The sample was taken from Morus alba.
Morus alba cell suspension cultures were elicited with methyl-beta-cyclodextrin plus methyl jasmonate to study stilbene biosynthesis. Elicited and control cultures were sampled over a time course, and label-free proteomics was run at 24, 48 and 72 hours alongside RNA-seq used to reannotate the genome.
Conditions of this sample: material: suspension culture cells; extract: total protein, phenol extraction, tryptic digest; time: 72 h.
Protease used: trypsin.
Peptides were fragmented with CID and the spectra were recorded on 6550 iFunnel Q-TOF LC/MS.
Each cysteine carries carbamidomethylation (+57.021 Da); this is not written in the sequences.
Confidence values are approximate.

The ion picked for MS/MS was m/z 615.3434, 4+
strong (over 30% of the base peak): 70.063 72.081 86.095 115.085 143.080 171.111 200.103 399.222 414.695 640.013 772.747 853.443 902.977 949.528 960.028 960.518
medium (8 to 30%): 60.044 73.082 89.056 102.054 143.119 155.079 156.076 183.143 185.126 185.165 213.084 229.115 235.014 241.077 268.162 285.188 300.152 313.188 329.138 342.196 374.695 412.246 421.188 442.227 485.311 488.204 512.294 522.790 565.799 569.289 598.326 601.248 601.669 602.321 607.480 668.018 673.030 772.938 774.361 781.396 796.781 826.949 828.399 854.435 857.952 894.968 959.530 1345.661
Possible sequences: {"AAGLEVIVSVRPGNGPLPENHGFK": 0.90}
PTMs: none
Chemical formula: C110H176N32O32
Theoretical neutral mass: 2457.3128 Da
Precursor error: +12.9 ppm
Explained intensity: 50%
Cleavages seen: 8 of 23
Residues whose order the peaks leave open: S9-L17, P18-K24
Ions assigned: imm(S) 60.044, imm(P) 70.063, imm(V) 72.081, imm(L/I) 86.095, imm(E) 102.054, a2 115.085, b2 143.080, b3 200.103, b4 313.188, internal-GLEV 399.222, b5 442.227, y16+++ 569.289, y17+++ 602.321, y18+++ 640.013, y19+++ 673.030, y22+++ 772.747, y7 828.399, y16++ 853.443, y17++ 902.977, y18++ 959.530, y18++ isotope 960.028, y13-H2O 1345.661